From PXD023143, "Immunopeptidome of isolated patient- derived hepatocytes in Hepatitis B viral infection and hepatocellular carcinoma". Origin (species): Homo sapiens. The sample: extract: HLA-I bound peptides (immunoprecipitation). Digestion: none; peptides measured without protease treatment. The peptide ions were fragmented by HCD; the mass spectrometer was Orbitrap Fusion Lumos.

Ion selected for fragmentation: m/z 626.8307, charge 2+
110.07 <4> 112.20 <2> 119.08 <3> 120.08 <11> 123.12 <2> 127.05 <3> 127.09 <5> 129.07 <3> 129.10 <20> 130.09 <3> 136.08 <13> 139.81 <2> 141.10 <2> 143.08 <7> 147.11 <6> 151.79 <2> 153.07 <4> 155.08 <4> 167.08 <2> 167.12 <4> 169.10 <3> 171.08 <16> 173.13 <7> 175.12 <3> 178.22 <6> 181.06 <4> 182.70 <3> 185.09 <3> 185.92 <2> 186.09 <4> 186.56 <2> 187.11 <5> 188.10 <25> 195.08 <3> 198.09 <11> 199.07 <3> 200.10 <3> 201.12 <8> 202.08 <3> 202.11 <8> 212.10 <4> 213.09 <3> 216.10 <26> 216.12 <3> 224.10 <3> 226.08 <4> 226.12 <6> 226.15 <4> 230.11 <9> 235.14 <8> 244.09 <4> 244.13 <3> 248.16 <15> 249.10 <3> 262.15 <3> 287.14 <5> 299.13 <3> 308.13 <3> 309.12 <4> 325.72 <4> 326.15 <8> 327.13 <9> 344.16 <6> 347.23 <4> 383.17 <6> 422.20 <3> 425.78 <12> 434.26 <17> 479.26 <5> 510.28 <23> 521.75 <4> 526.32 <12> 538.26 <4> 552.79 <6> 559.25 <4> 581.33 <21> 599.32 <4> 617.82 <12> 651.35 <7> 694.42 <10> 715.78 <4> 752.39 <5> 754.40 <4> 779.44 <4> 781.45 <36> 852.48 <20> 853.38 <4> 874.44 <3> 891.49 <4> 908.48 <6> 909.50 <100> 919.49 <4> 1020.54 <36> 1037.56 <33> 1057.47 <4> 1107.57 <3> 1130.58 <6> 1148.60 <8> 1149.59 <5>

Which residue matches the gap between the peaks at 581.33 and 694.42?
Delta = 113.09; match: leucine or isoleucine (L/I) (residue mass 113.08).

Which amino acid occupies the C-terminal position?
Lysine, i.e. K.

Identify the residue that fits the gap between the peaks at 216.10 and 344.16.
The observed gap, 128.06, agrees with the residue mass of glutamine (Q), 128.06.

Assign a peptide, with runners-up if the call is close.
1. NTQGASLFSVTK [0.99]

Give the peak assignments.
120.08 -> imm. F | 129.07 -> int GA | 129.10 -> y1-H2O+ | 130.09 -> y1-NH3+ | 147.11 -> y1+ | 169.10 -> int SV-H2O | 173.13 -> int SL-CO | 186.09 -> int QG | 187.11 -> int SV | 188.10 -> a2+ | 198.09 -> b2-H2O+ | 199.07 -> b2-NH3+ | 201.12 -> int SL | 212.10 -> int TQ-H2O | 216.10 -> b2+ | 230.11 -> int TQ | 248.16 -> y2+ | 287.14 -> int TQG | 326.15 -> b3-H2O+ | 327.13 -> b3-NH3+ | 344.16 -> b3+ | 347.23 -> y3+ | 383.17 -> b4-H2O+ | 434.26 -> y4+ | 510.28 -> y10-H2O++ | 559.25 -> b6+ | 581.33 -> y5+ | 617.82 -> parent-H2O++ | 694.42 -> y6+ | 781.45 -> y7+ | 852.48 -> y8+ | 891.49 -> y9-H2O+ | 909.50 -> y9+ | 1020.54 -> y10-NH3+ | 1037.56 -> y10+